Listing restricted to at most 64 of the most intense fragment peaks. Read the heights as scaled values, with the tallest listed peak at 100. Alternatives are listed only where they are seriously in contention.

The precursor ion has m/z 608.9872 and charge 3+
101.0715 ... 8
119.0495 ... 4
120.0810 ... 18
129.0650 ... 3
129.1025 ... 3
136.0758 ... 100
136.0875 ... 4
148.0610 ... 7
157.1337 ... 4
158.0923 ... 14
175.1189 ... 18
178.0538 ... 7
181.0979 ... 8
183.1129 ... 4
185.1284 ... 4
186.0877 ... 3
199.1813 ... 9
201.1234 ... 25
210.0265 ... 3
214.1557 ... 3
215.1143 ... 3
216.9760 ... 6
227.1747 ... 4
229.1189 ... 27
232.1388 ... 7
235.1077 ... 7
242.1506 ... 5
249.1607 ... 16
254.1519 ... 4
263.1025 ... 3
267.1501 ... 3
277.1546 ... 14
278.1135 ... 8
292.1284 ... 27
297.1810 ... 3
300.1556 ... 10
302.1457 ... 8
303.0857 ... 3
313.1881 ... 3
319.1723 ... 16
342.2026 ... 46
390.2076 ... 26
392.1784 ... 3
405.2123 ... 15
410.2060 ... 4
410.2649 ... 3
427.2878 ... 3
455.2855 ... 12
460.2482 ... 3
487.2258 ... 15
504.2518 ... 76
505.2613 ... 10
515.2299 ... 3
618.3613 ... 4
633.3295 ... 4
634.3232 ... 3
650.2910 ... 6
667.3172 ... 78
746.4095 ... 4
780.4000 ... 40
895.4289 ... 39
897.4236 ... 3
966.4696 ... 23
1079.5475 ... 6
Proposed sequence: IDILYQLADLYNASGR (prob. 0.99)
Modified residues: none
Precursor mass error: -1.1 ppm
Intensity explained: 85%
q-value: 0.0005
Source protein: Electrogenic aspartate/glutamate antiporter SLC25A12, mitochondrial (Slc25a12, Q8BH59)
Location: 268-283
Neutral mass: 1823.940 Da
Termini: one end was not made by the enzyme
Residues whose order the peaks leave open: I1-D2, Y5-Q6
Explained peaks:
- immonium Q, 101.0715
- immonium Y, 136.0758
- int(LA-CO), 157.1337
- y1-NH3, 158.0923
- y1, 175.1189
- int(LA), 185.1284
- int(NA), 186.0877
- int(IL-CO), 199.1813
- a2, 201.1234
- int(QL-CO), 214.1557
- y2-NH3, 215.1143
- int(IL), 227.1747
- b2, 229.1189
- y2, 232.1388
- int(QL), 242.1506
- int(LY-CO), 249.1607
- int(LY), 277.1546
- int(YN), 278.1135
- int(YQ), 292.1284
- int(LAD), 300.1556
- y3-NH3, 302.1457
- int(QLA), 313.1881
- y3, 319.1723
- b3, 342.2026
- y4, 390.2076
- int(DLY), 392.1784
- int(LYQ), 405.2123
- b4, 455.2855
- y5-NH3, 487.2258
- y5, 504.2518
- y6-NH3, 650.2910
- y6, 667.3172
- b6, 746.4095
- y7, 780.4000
- y8, 895.4289
- y9, 966.4696
- y10, 1079.5475

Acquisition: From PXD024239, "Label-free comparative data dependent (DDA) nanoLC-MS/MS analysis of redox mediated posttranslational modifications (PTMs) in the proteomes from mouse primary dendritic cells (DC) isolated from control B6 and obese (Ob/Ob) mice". Taxon: Mus musculus. Protease: trypsin. Run on Q Exactive HF.